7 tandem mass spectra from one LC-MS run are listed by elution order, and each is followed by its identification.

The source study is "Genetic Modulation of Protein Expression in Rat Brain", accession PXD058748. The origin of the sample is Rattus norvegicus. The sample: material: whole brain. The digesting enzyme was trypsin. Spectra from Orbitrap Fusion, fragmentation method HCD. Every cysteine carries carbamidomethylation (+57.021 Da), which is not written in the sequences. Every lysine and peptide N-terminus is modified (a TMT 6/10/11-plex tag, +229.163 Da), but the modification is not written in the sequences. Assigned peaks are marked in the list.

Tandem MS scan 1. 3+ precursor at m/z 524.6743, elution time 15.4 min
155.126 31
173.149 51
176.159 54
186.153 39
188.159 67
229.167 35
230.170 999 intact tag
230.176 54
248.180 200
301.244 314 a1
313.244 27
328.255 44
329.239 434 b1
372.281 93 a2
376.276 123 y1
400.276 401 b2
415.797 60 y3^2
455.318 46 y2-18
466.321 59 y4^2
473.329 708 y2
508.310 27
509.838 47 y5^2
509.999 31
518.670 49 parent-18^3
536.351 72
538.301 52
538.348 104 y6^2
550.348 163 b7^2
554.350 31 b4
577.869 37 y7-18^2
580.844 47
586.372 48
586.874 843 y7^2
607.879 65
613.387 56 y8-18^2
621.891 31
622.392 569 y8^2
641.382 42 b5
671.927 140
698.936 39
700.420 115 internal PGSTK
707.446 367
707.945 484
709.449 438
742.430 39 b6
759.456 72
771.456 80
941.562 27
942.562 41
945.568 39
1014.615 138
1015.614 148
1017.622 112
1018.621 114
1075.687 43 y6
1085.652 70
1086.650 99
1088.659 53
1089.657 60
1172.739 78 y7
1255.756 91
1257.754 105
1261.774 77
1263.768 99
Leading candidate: VAPGSTKPK (confidence 99%)
Elemental formula: C63[13C]12H129N14[15N]3O18
Error: -0.3 ppm
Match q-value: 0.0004
Neutral mass: 1571.001 Da
Order taken from the database: none

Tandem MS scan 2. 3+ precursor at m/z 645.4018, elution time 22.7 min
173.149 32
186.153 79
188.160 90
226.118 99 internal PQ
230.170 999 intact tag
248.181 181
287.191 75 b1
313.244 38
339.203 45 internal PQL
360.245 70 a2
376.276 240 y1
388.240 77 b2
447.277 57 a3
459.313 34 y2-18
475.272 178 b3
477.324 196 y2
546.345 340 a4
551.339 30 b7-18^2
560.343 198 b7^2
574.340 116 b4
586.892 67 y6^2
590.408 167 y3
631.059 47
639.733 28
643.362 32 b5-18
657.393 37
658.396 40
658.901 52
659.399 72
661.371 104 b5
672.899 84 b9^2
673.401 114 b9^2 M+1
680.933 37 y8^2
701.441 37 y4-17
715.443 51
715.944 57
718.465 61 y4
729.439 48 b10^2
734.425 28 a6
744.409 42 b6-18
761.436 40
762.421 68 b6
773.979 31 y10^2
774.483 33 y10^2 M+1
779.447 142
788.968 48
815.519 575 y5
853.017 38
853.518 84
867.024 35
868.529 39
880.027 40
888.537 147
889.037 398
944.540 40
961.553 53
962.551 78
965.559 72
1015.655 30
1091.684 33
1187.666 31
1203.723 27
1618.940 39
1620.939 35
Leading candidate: GTSVSTKPQLTK (confidence 99%)
Elemental formula: C77[13C]12H155N18[15N]3O25
Error: +1.0 ppm
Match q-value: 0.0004
Neutral mass: 1933.184 Da
Order taken from the database: none

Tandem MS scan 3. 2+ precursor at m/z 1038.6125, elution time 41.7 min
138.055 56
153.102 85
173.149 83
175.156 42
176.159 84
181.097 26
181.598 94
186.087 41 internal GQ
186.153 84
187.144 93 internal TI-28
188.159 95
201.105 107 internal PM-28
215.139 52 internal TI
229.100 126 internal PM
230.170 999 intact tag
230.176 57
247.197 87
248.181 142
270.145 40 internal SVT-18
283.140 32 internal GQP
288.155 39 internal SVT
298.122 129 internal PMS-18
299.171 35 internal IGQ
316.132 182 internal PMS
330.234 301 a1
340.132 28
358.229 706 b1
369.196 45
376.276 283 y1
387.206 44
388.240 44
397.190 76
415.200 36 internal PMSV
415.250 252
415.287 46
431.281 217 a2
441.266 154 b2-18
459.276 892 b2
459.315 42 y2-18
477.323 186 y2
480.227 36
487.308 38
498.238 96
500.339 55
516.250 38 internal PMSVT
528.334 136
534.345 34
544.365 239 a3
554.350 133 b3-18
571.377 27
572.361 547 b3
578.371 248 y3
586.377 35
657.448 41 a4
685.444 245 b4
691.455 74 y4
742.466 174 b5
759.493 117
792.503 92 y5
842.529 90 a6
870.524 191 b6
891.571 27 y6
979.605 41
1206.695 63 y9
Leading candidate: QTIIGQPMSVTITTK (confidence 99%)
Elemental formula: C86[13C]8H164N20[15N]2O27S
Error: +1.8 ppm
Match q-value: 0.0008
Neutral mass: 2075.210 Da
Order taken from the database: P7-S9

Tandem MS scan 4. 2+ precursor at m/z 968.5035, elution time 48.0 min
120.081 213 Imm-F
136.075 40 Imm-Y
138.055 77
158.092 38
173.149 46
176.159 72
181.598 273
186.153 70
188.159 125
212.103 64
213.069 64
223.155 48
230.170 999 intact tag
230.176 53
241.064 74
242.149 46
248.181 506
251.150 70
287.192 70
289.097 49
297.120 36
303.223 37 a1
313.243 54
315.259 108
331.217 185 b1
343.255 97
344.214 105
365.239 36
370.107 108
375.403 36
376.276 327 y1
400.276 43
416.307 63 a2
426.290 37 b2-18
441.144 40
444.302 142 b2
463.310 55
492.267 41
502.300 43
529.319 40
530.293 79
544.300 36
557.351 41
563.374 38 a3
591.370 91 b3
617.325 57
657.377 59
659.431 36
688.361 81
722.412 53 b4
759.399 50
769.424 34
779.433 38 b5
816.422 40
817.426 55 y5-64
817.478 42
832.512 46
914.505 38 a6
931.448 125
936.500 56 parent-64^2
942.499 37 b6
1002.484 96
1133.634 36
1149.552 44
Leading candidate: TIFMGYLNM[Oxidation]EDK (confidence 99%)
Elemental formula: C81[13C]8H140N16[15N]2O25S2
Error: +1.9 ppm
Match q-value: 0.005
Neutral mass: 1934.992 Da
Order taken from the database: L7-D11

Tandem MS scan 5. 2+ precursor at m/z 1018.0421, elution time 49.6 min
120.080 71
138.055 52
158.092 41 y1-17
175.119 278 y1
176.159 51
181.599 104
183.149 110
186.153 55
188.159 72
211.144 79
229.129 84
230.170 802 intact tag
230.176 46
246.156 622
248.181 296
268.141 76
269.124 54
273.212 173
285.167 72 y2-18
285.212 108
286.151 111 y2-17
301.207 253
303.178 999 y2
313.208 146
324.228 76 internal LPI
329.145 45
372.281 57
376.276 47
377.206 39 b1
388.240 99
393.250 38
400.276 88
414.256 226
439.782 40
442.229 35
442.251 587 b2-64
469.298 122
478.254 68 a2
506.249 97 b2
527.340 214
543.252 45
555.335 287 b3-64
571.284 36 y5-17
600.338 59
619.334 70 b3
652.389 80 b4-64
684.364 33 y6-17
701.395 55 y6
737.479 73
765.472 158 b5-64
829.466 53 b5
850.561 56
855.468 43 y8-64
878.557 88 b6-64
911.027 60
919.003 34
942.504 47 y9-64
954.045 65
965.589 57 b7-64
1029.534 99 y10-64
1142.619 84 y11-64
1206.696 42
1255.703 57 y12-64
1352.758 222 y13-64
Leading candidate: M[Oxidation]ELPIISSAM[Oxidation]LIGDQR (confidence 90%)
Elemental formula: C84[13C]4H152N21[15N]O28S2
Error: +0.2 ppm
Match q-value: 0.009
Neutral mass: 2034.070 Da
Order taken from the database: P4-I5, I6-M10, L11-D14

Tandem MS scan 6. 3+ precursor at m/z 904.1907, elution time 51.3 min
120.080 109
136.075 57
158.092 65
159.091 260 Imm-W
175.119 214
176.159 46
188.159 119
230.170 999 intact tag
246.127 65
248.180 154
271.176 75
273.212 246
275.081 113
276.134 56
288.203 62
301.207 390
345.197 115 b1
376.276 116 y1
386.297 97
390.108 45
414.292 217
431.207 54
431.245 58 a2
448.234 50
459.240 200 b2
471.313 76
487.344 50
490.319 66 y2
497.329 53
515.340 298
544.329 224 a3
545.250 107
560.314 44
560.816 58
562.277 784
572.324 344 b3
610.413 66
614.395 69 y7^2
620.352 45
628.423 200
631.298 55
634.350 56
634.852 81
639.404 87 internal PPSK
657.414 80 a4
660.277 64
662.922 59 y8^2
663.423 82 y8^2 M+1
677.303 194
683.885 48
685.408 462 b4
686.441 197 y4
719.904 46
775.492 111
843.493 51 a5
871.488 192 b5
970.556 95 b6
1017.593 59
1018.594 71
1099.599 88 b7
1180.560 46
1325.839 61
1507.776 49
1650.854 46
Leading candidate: DNLLWVEWTPPSKPVNK (confidence 99%)
Elemental formula: C119[13C]12H203N26[15N]3O32
Error: +1.5 ppm
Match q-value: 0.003
Neutral mass: 2709.550 Da
Order taken from the database: W8-T9, P11-K13, P14-V15

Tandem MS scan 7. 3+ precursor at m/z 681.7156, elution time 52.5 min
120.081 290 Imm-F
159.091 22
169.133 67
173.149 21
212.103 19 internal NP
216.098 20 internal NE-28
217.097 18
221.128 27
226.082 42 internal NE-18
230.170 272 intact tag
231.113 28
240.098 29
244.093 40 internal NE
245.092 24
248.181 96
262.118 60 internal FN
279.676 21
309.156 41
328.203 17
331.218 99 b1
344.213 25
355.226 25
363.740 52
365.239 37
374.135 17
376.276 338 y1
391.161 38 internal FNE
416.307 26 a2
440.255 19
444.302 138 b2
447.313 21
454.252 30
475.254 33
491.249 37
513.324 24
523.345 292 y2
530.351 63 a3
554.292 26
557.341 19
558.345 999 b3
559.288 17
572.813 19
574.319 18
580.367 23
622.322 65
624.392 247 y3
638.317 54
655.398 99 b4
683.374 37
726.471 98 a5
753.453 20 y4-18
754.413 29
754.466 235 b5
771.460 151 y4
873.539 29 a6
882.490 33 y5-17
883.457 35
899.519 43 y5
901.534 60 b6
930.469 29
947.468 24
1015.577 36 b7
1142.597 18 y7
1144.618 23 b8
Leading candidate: TLNPVFNEQFTFK (confidence 99%)
Elemental formula: C91[13C]8H149N19[15N]2O25
Error: +0.3 ppm
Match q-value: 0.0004
Neutral mass: 2042.125 Da
Order taken from the database: none